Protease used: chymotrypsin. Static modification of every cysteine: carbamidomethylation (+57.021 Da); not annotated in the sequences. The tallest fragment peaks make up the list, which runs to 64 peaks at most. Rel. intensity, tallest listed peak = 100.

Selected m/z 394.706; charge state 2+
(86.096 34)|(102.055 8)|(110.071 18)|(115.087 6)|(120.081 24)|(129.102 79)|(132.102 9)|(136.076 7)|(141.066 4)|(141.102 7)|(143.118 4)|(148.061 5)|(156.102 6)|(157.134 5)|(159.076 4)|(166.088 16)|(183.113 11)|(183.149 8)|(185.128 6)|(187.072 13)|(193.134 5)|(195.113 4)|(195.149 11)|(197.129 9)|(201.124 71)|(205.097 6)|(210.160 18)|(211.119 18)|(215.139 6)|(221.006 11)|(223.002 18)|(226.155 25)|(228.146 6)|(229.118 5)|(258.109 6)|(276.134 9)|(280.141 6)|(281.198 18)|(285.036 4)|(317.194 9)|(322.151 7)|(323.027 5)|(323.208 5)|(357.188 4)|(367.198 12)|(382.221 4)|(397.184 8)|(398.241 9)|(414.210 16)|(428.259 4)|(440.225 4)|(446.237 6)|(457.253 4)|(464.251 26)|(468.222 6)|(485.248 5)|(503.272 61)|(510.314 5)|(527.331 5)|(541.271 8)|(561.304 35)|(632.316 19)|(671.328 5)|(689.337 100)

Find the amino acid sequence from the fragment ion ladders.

For the precursor at m/z 394.706 in charge state 2+, the neutral mass is 787.397 Da.

y ions: C-terminus first, starting mass water plus a proton (19.018):
y1 205.097: +186.079 = W
y2 276.134: +71.037 = A
y4 503.272: +227.138 = maybe A + R, or L/I + N, or Q + V; order not shown
y5 632.316: +129.044 = E
y6 689.337: +57.021 = G
End of the y ladder to MH+: 99.07 = V

From these steps alone: VGE[gap 227.138]AW.

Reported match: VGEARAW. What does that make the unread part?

227.138 Da is AR, whose residues add up to 227.138.
Calculated mass 787.398 Da; observed 787.397 Da.

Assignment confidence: 98%
Identified fragments:
ion	m/z
immonium E	102.055
a2	129.102
y1	205.097
internal-GEA	258.109
y2	276.134
internal-EAR	357.188
internal-GEAR	414.210
y4	503.272
y5	632.316
y6-H2O	671.328
y6	689.337